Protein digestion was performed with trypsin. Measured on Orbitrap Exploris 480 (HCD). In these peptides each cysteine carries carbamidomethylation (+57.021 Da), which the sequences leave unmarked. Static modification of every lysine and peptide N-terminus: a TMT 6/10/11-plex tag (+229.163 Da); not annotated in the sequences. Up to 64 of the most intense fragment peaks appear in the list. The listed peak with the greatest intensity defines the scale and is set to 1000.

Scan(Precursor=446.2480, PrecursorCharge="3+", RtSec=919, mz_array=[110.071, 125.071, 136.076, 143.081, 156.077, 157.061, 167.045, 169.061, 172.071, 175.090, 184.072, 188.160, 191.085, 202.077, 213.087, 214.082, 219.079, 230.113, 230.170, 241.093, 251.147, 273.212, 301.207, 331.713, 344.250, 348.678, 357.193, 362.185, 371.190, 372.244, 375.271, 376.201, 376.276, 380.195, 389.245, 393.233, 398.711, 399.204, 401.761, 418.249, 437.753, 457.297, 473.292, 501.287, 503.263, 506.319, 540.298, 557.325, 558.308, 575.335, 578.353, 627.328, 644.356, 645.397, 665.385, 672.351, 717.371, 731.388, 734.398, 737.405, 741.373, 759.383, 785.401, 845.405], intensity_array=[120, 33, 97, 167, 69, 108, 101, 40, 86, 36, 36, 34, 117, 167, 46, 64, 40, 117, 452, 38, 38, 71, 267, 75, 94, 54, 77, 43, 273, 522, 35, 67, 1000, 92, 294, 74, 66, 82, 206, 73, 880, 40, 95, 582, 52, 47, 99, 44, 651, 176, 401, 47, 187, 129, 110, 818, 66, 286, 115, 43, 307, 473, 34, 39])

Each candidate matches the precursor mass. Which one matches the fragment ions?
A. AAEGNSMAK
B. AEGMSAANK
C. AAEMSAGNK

Answer: A
A count of matched b and y ions gives 9 for A, 2 for B and 4 for C.

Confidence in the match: 99%
Assignments: 172.07 [int. GN]; 191.09 [int. SM-CO]; 219.08 [int. SM]; 230.17 [cleaved tag]; 273.21 [a1]; 301.21 [b1]; 344.25 [a2]; 372.24 [b2]; 376.28 [y1]; 473.29 [a3]; 501.29 [b3]; 540.30 [b4-H2O]; 558.31 [b4]; 578.35 [y3]; 644.36 [a5]; 665.39 [y4]; 672.35 [b5]; 731.39 [a6]; 741.37 [b6-H2O]; 759.38 [b6]